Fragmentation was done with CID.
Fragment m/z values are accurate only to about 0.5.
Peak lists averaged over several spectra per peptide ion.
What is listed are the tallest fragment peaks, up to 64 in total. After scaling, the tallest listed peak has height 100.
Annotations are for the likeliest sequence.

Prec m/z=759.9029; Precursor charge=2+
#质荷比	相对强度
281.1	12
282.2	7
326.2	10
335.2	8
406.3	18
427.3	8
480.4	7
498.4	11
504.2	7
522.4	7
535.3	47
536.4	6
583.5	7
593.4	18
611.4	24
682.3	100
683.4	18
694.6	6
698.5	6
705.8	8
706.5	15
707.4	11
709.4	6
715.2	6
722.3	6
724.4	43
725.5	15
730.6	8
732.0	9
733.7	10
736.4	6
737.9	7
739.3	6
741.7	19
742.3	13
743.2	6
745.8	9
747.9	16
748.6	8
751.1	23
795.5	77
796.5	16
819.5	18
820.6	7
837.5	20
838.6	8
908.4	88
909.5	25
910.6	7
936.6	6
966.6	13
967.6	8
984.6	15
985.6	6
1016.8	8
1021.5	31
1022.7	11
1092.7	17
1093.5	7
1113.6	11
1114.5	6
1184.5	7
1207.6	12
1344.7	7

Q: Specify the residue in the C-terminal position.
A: Arginine [R].

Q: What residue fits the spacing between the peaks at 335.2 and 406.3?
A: The gap comes to 71.1. The residue that fits is alanine (A), residue mass 71.0.

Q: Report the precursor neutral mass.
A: Computed: 1517.791 Da. Method: (m/z − 1.00728) × 2.

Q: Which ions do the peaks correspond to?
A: 335.2 = y2 +C[Carbamidomethyl]R, 406.3 = y3 +A, 535.3 = y4 +E, 682.3 = y5 +F, 795.5 = y6 +L, 908.4 = y7 +I, 1021.5 = y8 +I, 1092.7 = y9 +A, 1207.6 = y10 +D, 709.4 = y12^2 +PL, 427.3 = b4, 498.4 = b5 +A, 611.4 = b6 +I, 724.4 = b7 +I, 837.5 = b8 +L, 984.6 = b9 +F, 1113.6 = b10 +E, 1184.5 = b11 +A, 1344.7 = b12 +C[Carbamidomethyl], 480.4 = b5-H2O, 593.4 = b6-H2O, 706.5 = b7-H2O, 819.5 = b8-H2O, 966.6 = b9-H2O, 751.1 = p-H2O^2, 536.4 = y4 M+1, 683.4 = y5 M+1, 725.5 = b7 M+1, 796.5 = y6 M+1, 820.6 = b8-H2O M+1, 838.6 = b8 M+1, 909.5 = y7 M+1, 967.6 = b9-H2O M+1, 985.6 = b9 M+1, 1093.5 = y9 M+1, 1114.5 = b10 M+1

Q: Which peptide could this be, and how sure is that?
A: {"TPLDAIILFEAC[Carbamidomethyl]R": "99%"}

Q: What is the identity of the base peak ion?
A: m/z 682.3: y5, the last 5 residues (FEACR), charge 1+.

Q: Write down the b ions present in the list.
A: b4, b5, b6, b7, b8, b9, b10, b11 and b12.

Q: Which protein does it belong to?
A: cAMP-independent regulatory protein pac2 (pac2, Q10294), residues 10 to 22.